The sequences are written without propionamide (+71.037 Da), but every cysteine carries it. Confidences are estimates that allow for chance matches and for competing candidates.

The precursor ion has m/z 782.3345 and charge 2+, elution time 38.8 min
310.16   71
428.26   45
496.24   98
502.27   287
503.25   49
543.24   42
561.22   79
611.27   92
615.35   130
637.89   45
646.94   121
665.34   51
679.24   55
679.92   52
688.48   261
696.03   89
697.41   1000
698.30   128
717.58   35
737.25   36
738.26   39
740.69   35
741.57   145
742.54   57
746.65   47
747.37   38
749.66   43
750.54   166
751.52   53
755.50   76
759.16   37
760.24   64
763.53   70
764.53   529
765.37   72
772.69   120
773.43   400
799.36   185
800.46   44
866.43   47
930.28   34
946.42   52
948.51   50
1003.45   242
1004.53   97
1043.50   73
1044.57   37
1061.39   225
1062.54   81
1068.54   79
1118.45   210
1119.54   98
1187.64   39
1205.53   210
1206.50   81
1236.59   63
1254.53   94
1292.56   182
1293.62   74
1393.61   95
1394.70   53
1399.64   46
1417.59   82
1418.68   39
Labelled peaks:
310.16: y2 +YK
496.24: y3 +W
611.27: y4 +D
698.30: y5 +S
799.36: y6 +T
946.42: y7 +M(ox)
1003.45: y8 +G
502.27: y8 2+
1118.45: y9 +D
1205.53: y10 +S
1292.56: y11 +S
646.94: y11 2+
1393.61: y12 +T
697.41: y12 2+
561.22: b6
765.37: b8 +GM(ox)
866.43: b9 +T
1068.54: b11 +SD
1254.53: b12 +W
1417.59: b13 +Y
1187.64: y10-H2O
688.48: y12-H2O 2+
428.26: b5-H2O
543.24: b6-H2O
747.37: b8-H2O
1236.59: b12-H2O
1399.64: b13-H2O
773.43: p-H2O 2+
800.46: y6 iso1
1004.53: y8 iso1
1119.54: y9 iso1
1206.50: y10 iso1
1293.62: y11 iso1
1394.70: y12 iso1
1418.68: b13 iso1
Top hit: AVTSSDGM(ox)TSDWYK - 99%
PTMs: oxidation on M8; Chemical formula: C66H98N16O26S; Calculated monoisotopic mass: 1562.6559 Da; Matched intensity: 66%; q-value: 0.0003; Source protein: GMP synthase [glutamine-hydrolyzing] (guaA, Q18CT8); Protein's organism: Clostridioides difficile; Residues whose order the peaks leave open: A1-V2

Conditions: Organism of origin: Clostridioides difficile 630. The study establishes 15N metabolic labeling for relative protein quantification in Clostridioides difficile 630Δerm. Cytosolic proteomes of cells grown in complex medium (BHI) and two minimal media (CDMM, CDCM), harvested in late exponential and early stationary phase in biological triplicates, were spiked with a 15N-labelled heavy standard and compared with label-free quantification (NSAF, LFQ). Conditions of this sample: strain: 630Δerm; material: cells; extract: cytosolic protein fraction; medium: brain heart infusion (BHI) complex medium; time: late exponential phase; internal standard: 15N-labelled cells grown on 15N-CDCM. The peptides come from proteins digested with trypsin. Instrument: LTQ Orbitrap Velos (fragmentation by CID). The fragment scans are low resolution (about ±0.5 m/z).